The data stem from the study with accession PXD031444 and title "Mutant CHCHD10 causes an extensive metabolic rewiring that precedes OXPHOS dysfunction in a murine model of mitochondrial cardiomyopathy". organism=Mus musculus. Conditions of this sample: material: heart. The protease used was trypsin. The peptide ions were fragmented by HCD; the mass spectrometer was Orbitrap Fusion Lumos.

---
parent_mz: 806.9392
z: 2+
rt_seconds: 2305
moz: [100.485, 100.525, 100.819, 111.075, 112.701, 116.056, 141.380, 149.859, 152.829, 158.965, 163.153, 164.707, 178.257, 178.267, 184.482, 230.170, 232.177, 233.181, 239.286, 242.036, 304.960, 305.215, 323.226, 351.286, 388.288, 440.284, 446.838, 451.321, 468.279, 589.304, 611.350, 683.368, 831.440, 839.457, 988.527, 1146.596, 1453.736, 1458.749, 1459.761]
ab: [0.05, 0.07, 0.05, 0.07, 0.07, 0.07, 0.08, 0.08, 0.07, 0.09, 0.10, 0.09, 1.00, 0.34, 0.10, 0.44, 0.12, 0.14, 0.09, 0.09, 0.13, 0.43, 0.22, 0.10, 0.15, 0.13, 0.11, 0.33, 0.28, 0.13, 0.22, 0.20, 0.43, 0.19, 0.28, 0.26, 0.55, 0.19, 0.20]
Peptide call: (+304.21)-YGTGVGYC(+57.02)K(+304.21)
How sure: confident
Lower-ranked matches: nothing close
Chemical formula: C60[13C]14H115N13[15N]4O20S | Monoisotopic mass: 1611.8576 Da | Error: +3.9 ppm | Bond coverage: 6 of 8 | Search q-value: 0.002 | Source protein: Acyl-CoA dehydrogenase family member 11 (Acad11, Q80XL6) | Location: 167-175 | Species: Mus musculus | Order not shown by the fragments: G2-G4
Labelled peaks:
451.32,y1
611.35,y2
831.44,y4
468.28,b1
683.37,b4
839.46,b6
440.28,a1
305.22,whole tag